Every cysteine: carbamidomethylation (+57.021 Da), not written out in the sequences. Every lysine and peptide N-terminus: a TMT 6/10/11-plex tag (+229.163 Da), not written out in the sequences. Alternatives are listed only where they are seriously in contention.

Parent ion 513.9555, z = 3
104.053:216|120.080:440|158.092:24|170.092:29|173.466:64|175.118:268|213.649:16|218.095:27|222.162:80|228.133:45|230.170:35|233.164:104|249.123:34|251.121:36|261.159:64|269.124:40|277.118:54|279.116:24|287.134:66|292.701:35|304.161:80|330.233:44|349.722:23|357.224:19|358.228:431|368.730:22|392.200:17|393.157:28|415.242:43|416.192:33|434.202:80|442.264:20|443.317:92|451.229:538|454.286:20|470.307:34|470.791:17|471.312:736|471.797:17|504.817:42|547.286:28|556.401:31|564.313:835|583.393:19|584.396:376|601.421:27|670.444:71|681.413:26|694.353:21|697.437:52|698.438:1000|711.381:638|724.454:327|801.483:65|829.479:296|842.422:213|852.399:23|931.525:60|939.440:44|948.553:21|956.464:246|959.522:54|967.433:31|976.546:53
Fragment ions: {"698.438": "b4", "564.313": "y4", "471.312": "b2", "711.381": "y5", "451.229": "y3", "120.080": "F immonium", "358.228": "b1", "584.396": "b3", "829.479": "b5", "175.118": "y1", "956.464": "y7", "104.053": "M immonium", "842.422": "y6", "233.164": "internal-FL-CO", "443.317": "a2", "304.161": "y2", "434.202": "y3-NH3", "670.444": "a4", "287.134": "y2-NH3", "801.483": "a5", "261.159": "internal-FL", "959.522": "b6-NH3", "277.118": "internal-FE", "976.546": "b6", "228.133": "internal-LN", "939.440": "y7-NH3", "330.233": "a1", "251.121": "internal-MF-CO", "230.170": "whole tag", "249.123": "internal-FE-CO", "556.401": "a3", "547.286": "y4-NH3", "393.157": "internal-NMF", "681.413": "b4-NH3", "279.116": "internal-MF", "158.092": "y1-NH3", "694.353": "y5-NH3", "948.553": "a6", "454.286": "b2-NH3", "392.200": "internal-MFL"}
Shortlist:
- QILNMFLFER [99%]
PTMs: only the fixed ones; Chemical formula: C69[13C]4H115N16[15N]O17S; Precursor mass error: -2.3 ppm; Share of listed intensity explained: 87%; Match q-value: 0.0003; Residues the ladder does not order: none

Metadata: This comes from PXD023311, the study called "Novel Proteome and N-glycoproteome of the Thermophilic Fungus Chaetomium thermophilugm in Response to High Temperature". The sample derives from Thermochaetoides thermophila. Conditions of this sample: strain: CGMCC 3.17990; material: mycelium; medium: CCM medium; time: 3 days growth; temperature: 30, 50 and 55 °C mixed in one TMT set; fraction: 17. Enzyme used for proteolysis: trypsin. Fragmentation was carried out by HCD, with Q Exactive Plus as the instrument.